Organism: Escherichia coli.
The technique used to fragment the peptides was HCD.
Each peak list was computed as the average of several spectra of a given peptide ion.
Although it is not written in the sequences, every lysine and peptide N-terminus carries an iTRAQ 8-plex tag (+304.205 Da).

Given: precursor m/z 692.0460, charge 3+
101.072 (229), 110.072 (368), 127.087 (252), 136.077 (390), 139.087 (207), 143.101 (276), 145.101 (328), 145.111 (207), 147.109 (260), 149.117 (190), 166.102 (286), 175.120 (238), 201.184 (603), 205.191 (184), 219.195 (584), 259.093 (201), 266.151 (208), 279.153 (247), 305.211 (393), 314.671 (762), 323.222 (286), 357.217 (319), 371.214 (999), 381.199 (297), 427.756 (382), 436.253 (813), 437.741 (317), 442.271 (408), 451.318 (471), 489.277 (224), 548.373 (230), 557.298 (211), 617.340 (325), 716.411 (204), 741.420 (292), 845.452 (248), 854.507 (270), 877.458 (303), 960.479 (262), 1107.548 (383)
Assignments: {"371.214": "b4²⁺", "314.671": "b3²⁺", "442.271": "b1", "305.211": "whole tag", "1107.548": "y10", "427.756": "b5²⁺", "110.072": "imm H", "617.340": "y6", "741.420": "b4", "854.507": "b5", "960.479": "y9", "845.452": "y8", "279.153": "b2²⁺", "175.120": "y1", "101.072": "imm Q", "489.277": "y5", "557.298": "b2", "716.411": "y7"}
Putative peptide: HN[Deamidated]ALLIFDEVQTGVGR
Assignment confidence: 99%
Also possible: none in contention
Modified residues: deamidation on N2 | Elemental formula: C85[13C]7H148N25[15N]O28 | Share of listed intensity explained: 47% | Bond coverage: 12 of 15 | Protein: Succinylornithine transaminase (astC, P77581) | Residues: 216-231